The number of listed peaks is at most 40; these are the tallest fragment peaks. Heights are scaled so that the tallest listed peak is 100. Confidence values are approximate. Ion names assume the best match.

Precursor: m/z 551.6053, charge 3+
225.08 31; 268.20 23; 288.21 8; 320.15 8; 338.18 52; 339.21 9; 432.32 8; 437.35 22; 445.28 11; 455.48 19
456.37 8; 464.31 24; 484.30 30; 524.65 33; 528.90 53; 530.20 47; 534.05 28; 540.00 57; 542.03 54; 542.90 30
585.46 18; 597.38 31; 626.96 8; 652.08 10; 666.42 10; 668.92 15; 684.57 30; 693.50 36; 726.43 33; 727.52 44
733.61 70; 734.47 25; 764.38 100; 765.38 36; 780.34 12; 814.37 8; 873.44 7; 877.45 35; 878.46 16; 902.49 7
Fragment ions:
528.90  b9^2
727.52  y12^2
693.50  b12^2
726.43  y6
597.38  y5
484.30  y4
464.31  b8^2
268.20  y2
437.35  y7^2
455.48  b8-H2O^2
585.46  b10^2
780.34  b7
666.42  b6
432.32  b4-H2O
626.96  b11-H2O^2
873.44  y7
Peptide: AQLHDTNM[Oxidation]ELTDLK[Label:13C(6)15N(2)]
Match probability: 0.99
Modified residues: oxidation on M8 and a heavy SILAC label on K14 | Chemical formula: C62[13C]6H113N17[15N]2O26S | Intensity explained: 34% | Backbone bonds with an ion: 7 of 13 | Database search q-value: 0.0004 | From protein: Protein phosphatase 1 regulatory subunit 12A (PPP1R12A, O14974) | Location: 948-961 | Protein's organism: Homo sapiens | Residues whose order the peaks leave open: A1-Q2, L3-T6, T11-D12, L13-K14

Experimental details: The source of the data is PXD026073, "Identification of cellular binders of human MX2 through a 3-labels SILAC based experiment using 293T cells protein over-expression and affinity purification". The sample is from Homo sapiens. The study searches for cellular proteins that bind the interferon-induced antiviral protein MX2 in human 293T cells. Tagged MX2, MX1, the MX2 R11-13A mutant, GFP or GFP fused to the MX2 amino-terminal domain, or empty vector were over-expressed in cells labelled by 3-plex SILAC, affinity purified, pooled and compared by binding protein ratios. The sample: strain: 293T; material: cell lysate; extract: streptavidin affinity purification. Proteins were cut into peptides with trypsin. The instrument was LTQ Orbitrap Velos. Fragment m/z values are accurate only to about 0.5.